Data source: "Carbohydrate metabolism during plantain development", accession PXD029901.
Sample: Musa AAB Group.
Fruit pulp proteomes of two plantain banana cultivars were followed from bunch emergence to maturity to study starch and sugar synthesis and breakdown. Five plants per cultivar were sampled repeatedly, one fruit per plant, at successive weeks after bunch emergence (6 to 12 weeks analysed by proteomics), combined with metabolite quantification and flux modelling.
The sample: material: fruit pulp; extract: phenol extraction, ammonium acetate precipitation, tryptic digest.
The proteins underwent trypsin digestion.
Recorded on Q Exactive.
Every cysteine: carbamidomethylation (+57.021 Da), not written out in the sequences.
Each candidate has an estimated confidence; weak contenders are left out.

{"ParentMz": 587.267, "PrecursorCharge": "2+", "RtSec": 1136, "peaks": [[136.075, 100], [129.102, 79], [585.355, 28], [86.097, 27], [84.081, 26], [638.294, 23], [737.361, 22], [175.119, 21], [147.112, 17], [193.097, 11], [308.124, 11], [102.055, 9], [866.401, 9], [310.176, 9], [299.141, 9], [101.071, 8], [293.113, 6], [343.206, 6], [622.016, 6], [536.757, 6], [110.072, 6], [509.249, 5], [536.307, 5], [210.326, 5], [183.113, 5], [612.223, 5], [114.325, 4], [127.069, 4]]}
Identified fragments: imm. K-NH3 = 84.081 | imm. E = 102.055 | y(1)-H2O = 129.102 | imm. Y = 136.075 | y(1) = 147.112 | b(3) = 308.124 | y(5) = 509.249 | y(6) = 638.294 | y(7) = 737.361 | y(8) = 866.401
Top candidate: SGYEVESTSSK
Confidence in the match: 99%
Runners-up: none
Modifications: none
Bonds covered: 5 of 10
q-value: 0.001